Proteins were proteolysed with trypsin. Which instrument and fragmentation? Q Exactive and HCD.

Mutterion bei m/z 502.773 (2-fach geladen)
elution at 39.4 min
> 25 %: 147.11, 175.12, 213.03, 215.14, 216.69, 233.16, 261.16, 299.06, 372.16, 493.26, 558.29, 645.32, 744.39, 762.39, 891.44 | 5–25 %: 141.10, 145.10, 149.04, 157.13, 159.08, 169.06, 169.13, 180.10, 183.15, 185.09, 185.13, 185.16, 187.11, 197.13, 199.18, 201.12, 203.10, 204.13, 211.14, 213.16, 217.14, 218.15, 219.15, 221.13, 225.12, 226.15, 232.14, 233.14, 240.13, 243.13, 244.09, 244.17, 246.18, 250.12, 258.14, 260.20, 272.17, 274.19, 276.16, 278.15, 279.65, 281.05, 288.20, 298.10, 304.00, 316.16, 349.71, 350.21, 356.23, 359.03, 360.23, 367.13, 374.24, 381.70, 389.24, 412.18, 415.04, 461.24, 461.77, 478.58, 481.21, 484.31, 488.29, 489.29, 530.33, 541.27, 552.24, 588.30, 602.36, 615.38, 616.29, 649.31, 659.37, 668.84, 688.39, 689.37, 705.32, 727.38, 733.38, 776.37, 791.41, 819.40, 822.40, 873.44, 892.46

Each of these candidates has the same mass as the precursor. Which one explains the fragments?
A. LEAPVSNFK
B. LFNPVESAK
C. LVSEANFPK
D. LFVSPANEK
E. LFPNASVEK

Candidate D, LFVSPANEK. Count of matched b and y ions: 3 for A, 5 for B, 4 for C, 9 for D and 5 for E.

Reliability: 99%
Assigned peaks: 147.11 [y1+]; 233.16 [a2+]; 258.14 [y2-H2O+]; 261.16 [b2+]; 276.16 [y2+]; 279.65 [y5++]; 360.23 [b3+]; 412.18 [PANE internal]; 461.24 [y4+]; 541.27 [y5-NH3+]; 558.29 [y5+]; 645.32 [y6+]; 744.39 [y7+]